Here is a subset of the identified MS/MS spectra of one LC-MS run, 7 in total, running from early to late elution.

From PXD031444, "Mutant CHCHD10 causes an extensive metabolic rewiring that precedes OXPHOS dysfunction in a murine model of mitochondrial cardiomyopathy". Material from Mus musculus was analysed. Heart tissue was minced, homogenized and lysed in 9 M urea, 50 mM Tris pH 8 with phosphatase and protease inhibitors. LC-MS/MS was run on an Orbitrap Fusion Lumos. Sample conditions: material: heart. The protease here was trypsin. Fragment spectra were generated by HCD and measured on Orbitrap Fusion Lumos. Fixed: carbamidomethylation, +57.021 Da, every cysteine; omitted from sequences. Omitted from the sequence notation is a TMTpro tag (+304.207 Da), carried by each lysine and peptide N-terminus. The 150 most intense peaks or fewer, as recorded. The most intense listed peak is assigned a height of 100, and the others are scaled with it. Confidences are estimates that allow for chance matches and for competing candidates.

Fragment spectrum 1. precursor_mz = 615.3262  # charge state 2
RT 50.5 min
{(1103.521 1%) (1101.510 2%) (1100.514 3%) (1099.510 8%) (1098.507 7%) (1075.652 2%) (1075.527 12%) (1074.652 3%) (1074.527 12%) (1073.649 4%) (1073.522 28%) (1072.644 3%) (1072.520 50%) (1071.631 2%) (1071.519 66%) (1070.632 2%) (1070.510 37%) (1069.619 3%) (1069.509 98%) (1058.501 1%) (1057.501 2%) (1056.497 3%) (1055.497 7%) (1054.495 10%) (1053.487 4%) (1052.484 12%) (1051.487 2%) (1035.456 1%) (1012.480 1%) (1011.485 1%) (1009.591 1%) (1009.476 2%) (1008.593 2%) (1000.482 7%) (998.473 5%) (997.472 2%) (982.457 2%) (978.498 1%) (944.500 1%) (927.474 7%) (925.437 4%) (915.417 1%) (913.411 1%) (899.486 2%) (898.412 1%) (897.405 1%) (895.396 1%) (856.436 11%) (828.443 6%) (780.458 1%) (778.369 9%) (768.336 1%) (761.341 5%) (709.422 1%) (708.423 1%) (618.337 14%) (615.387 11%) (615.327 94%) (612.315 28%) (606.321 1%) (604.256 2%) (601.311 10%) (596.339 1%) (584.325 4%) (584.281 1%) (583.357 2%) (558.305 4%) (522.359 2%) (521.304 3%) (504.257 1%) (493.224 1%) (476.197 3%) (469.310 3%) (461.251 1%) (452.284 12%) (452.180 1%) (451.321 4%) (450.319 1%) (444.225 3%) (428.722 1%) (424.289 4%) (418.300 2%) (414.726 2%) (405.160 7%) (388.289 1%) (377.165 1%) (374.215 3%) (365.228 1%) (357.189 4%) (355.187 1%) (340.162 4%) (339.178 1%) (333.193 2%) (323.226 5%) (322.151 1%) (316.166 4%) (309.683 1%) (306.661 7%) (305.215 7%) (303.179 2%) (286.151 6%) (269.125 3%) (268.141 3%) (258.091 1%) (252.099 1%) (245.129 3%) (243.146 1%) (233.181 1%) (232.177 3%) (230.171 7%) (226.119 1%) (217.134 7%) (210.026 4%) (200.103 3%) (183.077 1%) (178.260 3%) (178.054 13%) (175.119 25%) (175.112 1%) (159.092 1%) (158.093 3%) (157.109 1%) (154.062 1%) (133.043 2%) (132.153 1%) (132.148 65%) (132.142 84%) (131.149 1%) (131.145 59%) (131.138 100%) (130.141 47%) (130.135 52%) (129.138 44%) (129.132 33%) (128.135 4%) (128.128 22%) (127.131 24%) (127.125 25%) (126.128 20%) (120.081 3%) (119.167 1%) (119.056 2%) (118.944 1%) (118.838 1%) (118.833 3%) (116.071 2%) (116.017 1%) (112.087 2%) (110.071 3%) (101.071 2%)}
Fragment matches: 101.071 -> imm(Q), 112.087 -> imm(R-NH3), 120.081 -> imm(F), 126.128 -> reporter ion, 127.125 -> reporter ion, 127.131 -> reporter ion, 128.128 -> reporter ion, 128.135 -> reporter ion, 129.132 -> reporter ion, 129.138 -> reporter ion, 130.135 -> reporter ion, 130.141 -> reporter ion, 131.138 -> reporter ion, 131.145 -> reporter ion, 131.149 -> reporter ion, 132.142 -> reporter ion, 132.148 -> reporter ion, 132.153 -> reporter ion, 133.043 -> imm(C(cam)), 157.109 -> y1-H2O, 158.093 -> y1-NH3, 175.119 -> y1, 286.151 -> y2-NH3, 303.179 -> y2, 305.215 -> cleaved tag, 316.166 -> internal-PFA, 357.189 -> y3-NH3, 374.215 -> y3, 405.160 -> internal-CPF, 424.289 -> a1, 444.225 -> internal-PFAQ, 452.284 -> b1, 476.197 -> internal-CPFA, 504.257 -> y4-NH3, 584.325 -> a2, 601.311 -> y5-NH3, 606.321 -> prec-H2O++, 612.315 -> b2, 615.327 -> prec++, 618.337 -> y5, 761.341 -> y6-NH3, 778.369 -> y6, 828.443 -> a4, 856.436 -> b4, 927.474 -> b5
Leading candidate: FCPFAQR
Conf.: 0.99

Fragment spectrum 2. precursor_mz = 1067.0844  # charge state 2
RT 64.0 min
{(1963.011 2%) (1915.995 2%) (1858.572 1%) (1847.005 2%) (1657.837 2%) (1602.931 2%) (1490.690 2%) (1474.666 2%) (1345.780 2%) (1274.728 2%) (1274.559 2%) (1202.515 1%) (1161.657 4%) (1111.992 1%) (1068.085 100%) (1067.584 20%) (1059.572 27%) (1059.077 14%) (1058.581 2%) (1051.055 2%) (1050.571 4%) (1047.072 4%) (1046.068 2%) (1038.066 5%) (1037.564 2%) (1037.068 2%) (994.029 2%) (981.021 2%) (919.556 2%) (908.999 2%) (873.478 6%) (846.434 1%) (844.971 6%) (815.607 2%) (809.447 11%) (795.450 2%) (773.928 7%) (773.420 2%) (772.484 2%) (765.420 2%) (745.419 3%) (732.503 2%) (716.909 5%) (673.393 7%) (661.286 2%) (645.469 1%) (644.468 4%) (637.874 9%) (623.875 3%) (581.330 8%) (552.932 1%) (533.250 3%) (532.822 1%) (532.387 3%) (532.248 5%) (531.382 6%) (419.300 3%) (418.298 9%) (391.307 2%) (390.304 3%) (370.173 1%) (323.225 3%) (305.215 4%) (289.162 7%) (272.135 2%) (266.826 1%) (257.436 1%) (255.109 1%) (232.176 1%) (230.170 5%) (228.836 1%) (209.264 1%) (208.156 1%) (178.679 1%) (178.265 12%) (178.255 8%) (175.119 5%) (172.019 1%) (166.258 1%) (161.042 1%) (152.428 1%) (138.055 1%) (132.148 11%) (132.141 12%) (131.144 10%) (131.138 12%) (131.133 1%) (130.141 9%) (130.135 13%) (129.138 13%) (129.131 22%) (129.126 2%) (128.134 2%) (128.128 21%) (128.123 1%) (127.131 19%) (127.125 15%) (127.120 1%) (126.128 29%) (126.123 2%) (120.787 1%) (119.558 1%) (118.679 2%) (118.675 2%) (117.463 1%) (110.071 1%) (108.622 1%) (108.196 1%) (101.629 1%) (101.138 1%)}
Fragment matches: 126.123 -> reporter ion, 126.128 -> reporter ion, 127.120 -> reporter ion, 127.125 -> reporter ion, 127.131 -> reporter ion, 128.123 -> reporter ion, 128.128 -> reporter ion, 128.134 -> reporter ion, 129.126 -> reporter ion, 129.131 -> reporter ion, 129.138 -> reporter ion, 130.135 -> reporter ion, 130.141 -> reporter ion, 131.133 -> reporter ion, 131.138 -> reporter ion, 131.144 -> reporter ion, 132.141 -> reporter ion, 132.148 -> reporter ion, 175.119 -> y1, 272.135 -> y2-NH3, 289.162 -> y2, 305.215 -> cleaved tag, 390.304 -> a1, 418.298 -> b1, 419.300 -> b1 13C, 531.382 -> b2, 532.248 -> y5, 532.387 -> b2 13C, 533.250 -> y5 13C, 644.468 -> b3, 645.469 -> b3 13C, 661.286 -> y6
Leading candidate: ILISLATGNREEGGENR
Conf.: 0.90

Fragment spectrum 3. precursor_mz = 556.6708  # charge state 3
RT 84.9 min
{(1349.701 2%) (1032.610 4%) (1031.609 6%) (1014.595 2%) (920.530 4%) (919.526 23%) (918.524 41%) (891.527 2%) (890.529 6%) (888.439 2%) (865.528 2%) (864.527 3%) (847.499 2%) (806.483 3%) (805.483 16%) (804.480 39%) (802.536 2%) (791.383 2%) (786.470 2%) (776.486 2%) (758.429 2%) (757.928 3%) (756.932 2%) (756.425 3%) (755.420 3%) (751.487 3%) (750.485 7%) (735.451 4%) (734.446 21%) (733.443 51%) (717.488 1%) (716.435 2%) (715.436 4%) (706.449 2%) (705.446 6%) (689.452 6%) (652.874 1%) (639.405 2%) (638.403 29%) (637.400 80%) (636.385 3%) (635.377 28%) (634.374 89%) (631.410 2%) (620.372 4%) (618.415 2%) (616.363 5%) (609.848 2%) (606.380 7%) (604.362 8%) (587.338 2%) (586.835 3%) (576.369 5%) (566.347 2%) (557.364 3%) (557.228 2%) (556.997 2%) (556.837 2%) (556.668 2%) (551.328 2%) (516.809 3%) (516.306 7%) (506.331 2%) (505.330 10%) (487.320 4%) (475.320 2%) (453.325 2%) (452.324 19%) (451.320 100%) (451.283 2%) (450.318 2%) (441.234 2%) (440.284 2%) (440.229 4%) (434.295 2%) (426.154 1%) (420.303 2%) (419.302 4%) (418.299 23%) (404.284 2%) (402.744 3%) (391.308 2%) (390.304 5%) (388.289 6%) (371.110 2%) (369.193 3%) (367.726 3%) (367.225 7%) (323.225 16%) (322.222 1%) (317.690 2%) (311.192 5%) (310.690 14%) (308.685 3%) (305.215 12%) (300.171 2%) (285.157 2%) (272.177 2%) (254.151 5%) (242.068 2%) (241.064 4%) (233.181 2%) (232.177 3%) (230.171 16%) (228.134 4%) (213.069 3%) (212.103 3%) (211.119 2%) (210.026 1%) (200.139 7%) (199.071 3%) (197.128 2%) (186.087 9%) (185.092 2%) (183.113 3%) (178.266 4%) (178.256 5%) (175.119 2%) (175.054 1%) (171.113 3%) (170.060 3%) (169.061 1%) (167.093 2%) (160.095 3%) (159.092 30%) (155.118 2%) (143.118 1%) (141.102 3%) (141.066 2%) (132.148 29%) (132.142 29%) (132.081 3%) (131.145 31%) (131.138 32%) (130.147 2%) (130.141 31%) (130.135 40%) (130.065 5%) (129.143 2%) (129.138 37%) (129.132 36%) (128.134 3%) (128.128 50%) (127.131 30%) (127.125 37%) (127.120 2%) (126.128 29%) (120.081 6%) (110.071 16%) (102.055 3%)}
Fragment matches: 102.055 -> imm(E), 126.128 -> reporter ion, 127.120 -> reporter ion, 127.125 -> reporter ion, 127.131 -> reporter ion, 128.128 -> reporter ion, 128.134 -> reporter ion, 129.132 -> reporter ion, 129.138 -> reporter ion, 129.143 -> reporter ion, 130.135 -> reporter ion, 130.141 -> reporter ion, 130.147 -> reporter ion, 131.138 -> reporter ion, 131.145 -> reporter ion, 132.142 -> reporter ion, 132.148 -> reporter ion, 143.118 -> internal-VA-CO, 159.092 -> imm(W), 160.095 -> imm(W) 13C, 171.113 -> internal-VA, 186.087 -> internal-AN, 200.139 -> internal-NL-CO, 228.134 -> internal-NL, 272.177 -> internal-LW-CO, 285.157 -> internal-VAN, 300.171 -> internal-LW, 305.215 -> cleaved tag, 310.690 -> y2-NH3++, 311.192 -> y2-NH3++ 13C, 390.304 -> a1, 391.308 -> a1 13C, 418.299 -> b1, 419.302 -> b1 13C, 434.295 -> y1-NH3, 451.320 -> y1, 452.324 -> y1 13C, 453.325 -> y1 13C2, 487.320 -> b2-H2O, 505.330 -> b2, 506.331 -> b2 13C, 556.668 -> prec+++, 556.997 -> prec+++ 13C, 606.380 -> a3, 616.363 -> b3-H2O, 620.372 -> y2-NH3, 634.374 -> b3, 635.377 -> b3 13C, 636.385 -> b3 13C2, 637.400 -> y2, 638.403 -> y2 13C, 639.405 -> y2 13C2, 705.446 -> a4, 706.449 -> a4 13C, 715.436 -> b4-H2O, 716.435 -> b4-H2O 13C, 733.443 -> b4, 734.446 -> b4 13C, 735.451 -> b4 13C2, 750.485 -> y3, 751.487 -> y3 13C, 776.486 -> a5, 786.470 -> b5-H2O, 804.480 -> b5, 805.483 -> b5 13C, 806.483 -> b5 13C2, 847.499 -> y4-NH3, 864.527 -> y4, 865.528 -> y4 13C, 890.529 -> a6, 891.527 -> a6 13C, 918.524 -> b6, 919.526 -> b6 13C, 920.530 -> b6 13C2, 1031.609 -> b7, 1032.610 -> b7 13C
Leading candidate: LSEVANLWK
Conf.: 0.99

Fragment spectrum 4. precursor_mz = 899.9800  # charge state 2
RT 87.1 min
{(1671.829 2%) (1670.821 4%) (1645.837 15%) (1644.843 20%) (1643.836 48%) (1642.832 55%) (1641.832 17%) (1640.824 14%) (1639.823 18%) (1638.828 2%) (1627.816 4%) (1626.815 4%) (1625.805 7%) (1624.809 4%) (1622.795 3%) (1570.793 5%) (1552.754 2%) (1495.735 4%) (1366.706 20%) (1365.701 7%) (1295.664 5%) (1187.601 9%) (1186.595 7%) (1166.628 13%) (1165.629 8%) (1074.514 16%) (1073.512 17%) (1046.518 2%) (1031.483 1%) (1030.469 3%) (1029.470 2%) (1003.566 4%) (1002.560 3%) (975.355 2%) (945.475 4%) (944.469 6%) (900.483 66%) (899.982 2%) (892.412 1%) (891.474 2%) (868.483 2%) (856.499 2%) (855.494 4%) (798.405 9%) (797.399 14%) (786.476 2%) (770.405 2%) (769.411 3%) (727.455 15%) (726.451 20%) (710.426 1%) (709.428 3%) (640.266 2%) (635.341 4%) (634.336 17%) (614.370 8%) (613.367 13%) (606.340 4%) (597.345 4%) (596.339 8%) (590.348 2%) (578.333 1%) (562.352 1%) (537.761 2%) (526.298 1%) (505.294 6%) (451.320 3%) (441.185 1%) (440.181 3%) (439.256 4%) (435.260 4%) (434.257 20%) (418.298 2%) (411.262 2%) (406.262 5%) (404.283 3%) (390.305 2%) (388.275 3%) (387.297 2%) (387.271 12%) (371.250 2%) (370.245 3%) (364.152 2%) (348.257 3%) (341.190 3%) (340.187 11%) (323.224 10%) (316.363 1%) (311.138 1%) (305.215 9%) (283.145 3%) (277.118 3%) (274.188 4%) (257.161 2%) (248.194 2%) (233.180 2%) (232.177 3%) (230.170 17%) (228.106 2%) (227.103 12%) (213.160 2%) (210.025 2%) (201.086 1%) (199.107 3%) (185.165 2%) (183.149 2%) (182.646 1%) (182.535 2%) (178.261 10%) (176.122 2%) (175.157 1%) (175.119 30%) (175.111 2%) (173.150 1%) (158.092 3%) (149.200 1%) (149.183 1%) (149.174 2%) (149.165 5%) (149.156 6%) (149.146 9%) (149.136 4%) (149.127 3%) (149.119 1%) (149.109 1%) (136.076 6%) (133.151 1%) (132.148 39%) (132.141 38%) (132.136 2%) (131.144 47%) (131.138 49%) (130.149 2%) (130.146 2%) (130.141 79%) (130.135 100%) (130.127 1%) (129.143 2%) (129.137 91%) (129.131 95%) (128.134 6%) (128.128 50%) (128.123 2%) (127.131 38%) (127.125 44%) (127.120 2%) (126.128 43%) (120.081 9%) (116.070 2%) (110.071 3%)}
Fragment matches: 120.081 -> imm(F), 126.128 -> reporter ion, 127.120 -> reporter ion, 127.125 -> reporter ion, 127.131 -> reporter ion, 128.123 -> reporter ion, 128.128 -> reporter ion, 128.134 -> reporter ion, 129.131 -> reporter ion, 129.137 -> reporter ion, 129.143 -> reporter ion, 130.135 -> reporter ion, 130.141 -> reporter ion, 130.146 -> reporter ion, 131.138 -> reporter ion, 131.144 -> reporter ion, 132.136 -> reporter ion, 132.141 -> reporter ion, 132.148 -> reporter ion, 133.151 -> reporter ion, 136.076 -> imm(Y), 158.092 -> y1-NH3, 175.119 -> y1, 176.122 -> y1 13C, 257.161 -> y2-NH3, 274.188 -> y2, 305.215 -> cleaved tag, 340.187 -> internal-ELP, 341.190 -> internal-ELP 13C, 364.152 -> internal-AEY, 370.245 -> y3-NH3, 371.250 -> y3-NH3 13C, 387.271 -> y3, 388.275 -> y3 13C, 406.262 -> a1, 434.257 -> b1, 435.260 -> b1 13C, 439.256 -> internal-PELV, 440.181 -> internal-EYF, 441.185 -> internal-EYF 13C, 505.294 -> b2, 596.339 -> y5-NH3, 597.345 -> y5-NH3 13C, 606.340 -> a3, 613.367 -> y5, 614.370 -> y5 13C, 634.336 -> b3, 635.341 -> b3 13C, 709.428 -> y6-NH3, 710.426 -> y6-NH3 13C, 726.451 -> y6, 727.455 -> y6 13C, 769.411 -> a4, 797.399 -> b4, 798.405 -> b4 13C, 855.494 -> y7, 856.499 -> y7 13C, 891.474 -> prec-NH3++, 899.982 -> prec++, 944.469 -> b5, 945.475 -> b5 13C, 1002.560 -> y8, 1073.512 -> b6, 1074.514 -> b6 13C, 1165.629 -> y9, 1186.595 -> b7, 1187.601 -> b7 13C, 1365.701 -> y11
Leading candidate: EAEYFELPELVR
Conf.: 0.99

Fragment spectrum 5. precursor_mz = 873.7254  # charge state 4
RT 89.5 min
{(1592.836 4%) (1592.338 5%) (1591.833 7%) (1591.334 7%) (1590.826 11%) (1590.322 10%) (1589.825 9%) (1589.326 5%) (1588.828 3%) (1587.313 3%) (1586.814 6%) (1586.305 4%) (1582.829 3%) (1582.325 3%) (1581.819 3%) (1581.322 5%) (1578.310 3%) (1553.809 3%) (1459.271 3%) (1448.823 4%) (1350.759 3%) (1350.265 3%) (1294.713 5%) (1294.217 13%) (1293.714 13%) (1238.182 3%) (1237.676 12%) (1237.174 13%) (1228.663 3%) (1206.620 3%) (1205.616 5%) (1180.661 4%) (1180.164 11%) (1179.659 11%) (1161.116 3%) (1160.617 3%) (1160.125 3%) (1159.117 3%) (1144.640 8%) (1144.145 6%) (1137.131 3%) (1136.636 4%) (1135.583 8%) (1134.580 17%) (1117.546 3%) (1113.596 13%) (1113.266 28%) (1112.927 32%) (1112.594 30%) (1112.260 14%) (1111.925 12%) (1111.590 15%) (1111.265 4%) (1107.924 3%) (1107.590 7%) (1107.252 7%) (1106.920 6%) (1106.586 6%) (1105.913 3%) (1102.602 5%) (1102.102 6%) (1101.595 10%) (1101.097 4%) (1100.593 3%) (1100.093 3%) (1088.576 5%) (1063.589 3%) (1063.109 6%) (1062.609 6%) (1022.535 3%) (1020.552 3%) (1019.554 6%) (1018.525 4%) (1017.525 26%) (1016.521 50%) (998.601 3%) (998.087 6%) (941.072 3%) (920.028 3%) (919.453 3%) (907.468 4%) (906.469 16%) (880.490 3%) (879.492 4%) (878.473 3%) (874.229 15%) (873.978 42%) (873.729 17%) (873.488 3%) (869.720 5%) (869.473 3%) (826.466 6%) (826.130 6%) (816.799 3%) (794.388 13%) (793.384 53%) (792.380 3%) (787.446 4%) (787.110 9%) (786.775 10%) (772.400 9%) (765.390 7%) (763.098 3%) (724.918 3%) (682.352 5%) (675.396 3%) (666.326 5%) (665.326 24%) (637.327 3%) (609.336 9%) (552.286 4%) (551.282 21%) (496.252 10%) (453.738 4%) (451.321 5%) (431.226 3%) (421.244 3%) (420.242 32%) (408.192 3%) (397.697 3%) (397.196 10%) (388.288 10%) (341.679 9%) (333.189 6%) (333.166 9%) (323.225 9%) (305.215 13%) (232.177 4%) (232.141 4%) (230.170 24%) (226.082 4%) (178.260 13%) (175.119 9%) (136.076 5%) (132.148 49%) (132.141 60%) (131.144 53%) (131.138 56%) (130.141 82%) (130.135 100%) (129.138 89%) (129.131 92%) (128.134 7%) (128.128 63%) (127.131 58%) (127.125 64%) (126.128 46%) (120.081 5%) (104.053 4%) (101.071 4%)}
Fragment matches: 101.071 -> imm(Q), 104.053 -> imm(M), 120.081 -> imm(F), 126.128 -> reporter ion, 127.125 -> reporter ion, 127.131 -> reporter ion, 128.128 -> reporter ion, 128.134 -> reporter ion, 129.131 -> reporter ion, 129.138 -> reporter ion, 130.135 -> reporter ion, 130.141 -> reporter ion, 131.138 -> reporter ion, 131.144 -> reporter ion, 132.141 -> reporter ion, 132.148 -> reporter ion, 136.076 -> imm(Y), 175.119 -> y1, 232.141 -> y2, 305.215 -> cleaved tag, 333.189 -> y3, 408.192 -> internal-PFY, 420.242 -> b1, 421.244 -> b1 13C, 496.252 -> y4, 551.282 -> b2, 552.286 -> b2 13C, 609.336 -> y5, 637.327 -> a3, 665.326 -> b3, 666.326 -> b3 13C, 724.918 -> y9++, 763.098 -> y13+++, 765.390 -> a4, 772.400 -> y6, 786.775 -> y14+++, 787.110 -> y14+++ 13C, 787.446 -> y14+++ 13C2, 793.384 -> b4, 794.388 -> b4 13C, 826.130 -> b13+++, 826.466 -> b13+++ 13C, 869.473 -> prec-NH3++++, 869.720 -> prec-NH3++++ 13C, 873.729 -> prec++++, 873.978 -> prec++++ 13C, 874.229 -> prec++++ 13C2, 878.473 -> a5, 906.469 -> b5, 907.468 -> b5 13C, 941.072 -> y10++, 998.087 -> y11++, 1016.521 -> y8, 1017.525 -> y8 13C, 1018.525 -> y8 13C2, 1019.554 -> b6, 1020.552 -> b6 13C, 1022.535 -> b12++, 1062.609 -> y12++, 1063.109 -> y12++ 13C, 1106.586 -> b20+++, 1106.920 -> b20+++ 13C, 1107.252 -> b20+++ 13C2, 1107.590 -> b20+++ 13C3, 1117.546 -> b7-NH3, 1134.580 -> b7, 1135.583 -> b7 13C, 1144.145 -> y13++, 1144.640 -> y13++ 13C, 1179.659 -> y14++, 1180.164 -> y14++ 13C, 1180.661 -> y14++ 13C2, 1205.616 -> b8, 1206.620 -> b8 13C, 1228.663 -> y15-NH3++, 1237.174 -> y15++, 1237.676 -> y15++ 13C, 1238.182 -> y15++ 13C2, 1293.714 -> y16++, 1294.217 -> y16++ 13C, 1294.713 -> y16++ 13C2, 1350.265 -> y17++, 1350.759 -> y17++ 13C, 1448.823 -> y9
Leading candidate: DMNQILDAYENKKPFYLYTGR
Conf.: 0.99

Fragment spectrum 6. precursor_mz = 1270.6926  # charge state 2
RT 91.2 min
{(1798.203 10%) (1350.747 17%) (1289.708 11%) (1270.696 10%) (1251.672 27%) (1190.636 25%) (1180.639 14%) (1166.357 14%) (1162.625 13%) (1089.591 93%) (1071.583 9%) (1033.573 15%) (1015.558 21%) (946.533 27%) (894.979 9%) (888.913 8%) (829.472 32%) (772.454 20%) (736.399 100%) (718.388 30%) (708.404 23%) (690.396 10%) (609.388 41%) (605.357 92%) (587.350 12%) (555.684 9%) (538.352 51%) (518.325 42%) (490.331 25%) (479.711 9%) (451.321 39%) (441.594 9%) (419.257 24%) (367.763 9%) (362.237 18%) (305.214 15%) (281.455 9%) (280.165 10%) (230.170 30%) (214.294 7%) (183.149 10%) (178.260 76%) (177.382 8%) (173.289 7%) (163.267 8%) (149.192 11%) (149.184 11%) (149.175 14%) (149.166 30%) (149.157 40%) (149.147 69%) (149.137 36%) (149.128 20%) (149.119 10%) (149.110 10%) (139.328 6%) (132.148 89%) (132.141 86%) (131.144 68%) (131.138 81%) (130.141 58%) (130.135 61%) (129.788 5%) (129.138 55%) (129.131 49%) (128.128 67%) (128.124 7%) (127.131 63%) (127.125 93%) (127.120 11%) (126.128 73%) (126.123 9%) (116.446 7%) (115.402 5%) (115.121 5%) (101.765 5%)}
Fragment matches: 126.123 -> reporter ion, 126.128 -> reporter ion, 127.120 -> reporter ion, 127.125 -> reporter ion, 127.131 -> reporter ion, 128.124 -> reporter ion, 128.128 -> reporter ion, 129.131 -> reporter ion, 129.138 -> reporter ion, 130.135 -> reporter ion, 130.141 -> reporter ion, 131.138 -> reporter ion, 131.144 -> reporter ion, 132.141 -> reporter ion, 132.148 -> reporter ion, 305.214 -> cleaved tag, 362.237 -> b1, 419.257 -> b2, 451.321 -> y1, 490.331 -> a3, 518.325 -> b3, 538.352 -> y2, 587.350 -> b4-H2O, 605.357 -> b4, 609.388 -> y3, 708.404 -> a5, 718.388 -> b5-H2O, 736.399 -> b5, 772.454 -> y4, 829.472 -> y5, 946.533 -> b7, 1015.558 -> b8-H2O, 1033.573 -> b8, 1071.583 -> y7-H2O, 1089.591 -> y7, 1162.625 -> b9-H2O, 1180.639 -> b9, 1190.636 -> y8, 1251.672 -> b10, 1270.696 -> prec++, 1289.708 -> y9, 1350.747 -> b11
Leading candidate: GGVSMPLSFAVTPYGYASK
Conf.: 0.99

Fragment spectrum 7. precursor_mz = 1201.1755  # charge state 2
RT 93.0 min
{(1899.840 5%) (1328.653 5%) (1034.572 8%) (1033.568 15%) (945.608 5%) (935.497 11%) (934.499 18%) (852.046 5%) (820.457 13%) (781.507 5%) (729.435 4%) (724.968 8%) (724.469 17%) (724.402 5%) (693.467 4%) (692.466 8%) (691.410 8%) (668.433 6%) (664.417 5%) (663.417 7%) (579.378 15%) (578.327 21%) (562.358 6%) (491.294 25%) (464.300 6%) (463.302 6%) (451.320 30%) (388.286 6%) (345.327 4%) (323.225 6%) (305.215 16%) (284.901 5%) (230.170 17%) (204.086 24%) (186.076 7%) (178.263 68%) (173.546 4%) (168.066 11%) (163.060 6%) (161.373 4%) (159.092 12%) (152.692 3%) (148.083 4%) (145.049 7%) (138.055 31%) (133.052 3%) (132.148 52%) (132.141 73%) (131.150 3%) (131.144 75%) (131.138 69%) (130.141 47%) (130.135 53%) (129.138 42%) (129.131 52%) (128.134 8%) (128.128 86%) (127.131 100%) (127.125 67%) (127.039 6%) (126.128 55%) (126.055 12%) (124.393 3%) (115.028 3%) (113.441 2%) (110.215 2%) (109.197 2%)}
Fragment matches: 126.128 -> reporter ion, 127.125 -> reporter ion, 127.131 -> reporter ion, 128.128 -> reporter ion, 128.134 -> reporter ion, 129.131 -> reporter ion, 129.138 -> reporter ion, 130.135 -> reporter ion, 130.141 -> reporter ion, 131.138 -> reporter ion, 131.144 -> reporter ion, 131.150 -> reporter ion, 132.141 -> reporter ion, 132.148 -> reporter ion, 159.092 -> imm(W), 305.215 -> cleaved tag, 451.320 -> y1, 463.302 -> a1, 491.294 -> b1, 562.358 -> y2-NH3, 578.327 -> b2, 579.378 -> y2, 663.417 -> a3, 664.417 -> a3 13C, 691.410 -> b3, 692.466 -> y3, 693.467 -> y3 13C, 820.457 -> b4, 934.499 -> b5, 935.497 -> b5 13C, 1033.568 -> b6, 1034.572 -> b6 13C
Leading candidate: WSIENVSFGSGGALLQK
Conf.: 0.99